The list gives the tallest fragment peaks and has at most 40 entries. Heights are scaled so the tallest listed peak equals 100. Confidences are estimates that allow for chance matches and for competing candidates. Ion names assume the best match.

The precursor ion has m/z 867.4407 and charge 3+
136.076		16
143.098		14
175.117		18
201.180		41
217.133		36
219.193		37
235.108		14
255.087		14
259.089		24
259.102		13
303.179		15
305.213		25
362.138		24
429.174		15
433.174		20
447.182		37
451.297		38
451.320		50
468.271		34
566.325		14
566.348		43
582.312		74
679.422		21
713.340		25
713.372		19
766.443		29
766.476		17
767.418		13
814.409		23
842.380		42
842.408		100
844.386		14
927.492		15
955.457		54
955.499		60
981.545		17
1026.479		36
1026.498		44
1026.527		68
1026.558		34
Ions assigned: 451.320 is y1+ +K(itraq8), 566.348 is y2+ +D, 679.422 is y3+ +L, 766.476 is y4+ +S, 981.545 is y6+ +NT, 468.271 is b1+ +(itraq8)-Y, 582.312 is b2+ +N, 713.372 is b3+ +M, 842.408 is b4+ +E, 955.499 is b5+ +L, 1026.527 is b6+ +A, 814.409 is y12-H2O++, 927.492 is a5+, 235.108 is internal FS, 136.076 is imm(Y), 305.213 is tag ion
Leading candidate: (itraq8)-YNMELAPFSDFNTSLDK(itraq8) 0.99
Precursor error: -3.3 ppm
Backbone bonds with an ion: 11 of 16
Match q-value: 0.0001
Species: Arachis hypogaea

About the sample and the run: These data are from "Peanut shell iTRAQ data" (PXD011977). The sample was obtained from Arachis hypogaea. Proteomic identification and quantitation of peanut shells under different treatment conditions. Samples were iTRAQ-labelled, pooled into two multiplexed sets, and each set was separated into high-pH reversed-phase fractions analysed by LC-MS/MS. Experimental condition: run type: fraction series; material: shell; extract: high-pH reversed-phase peptide fraction; itraq channels: mixed treatment conditions. Cleaved with trypsin. Instrument = TripleTOF 5600.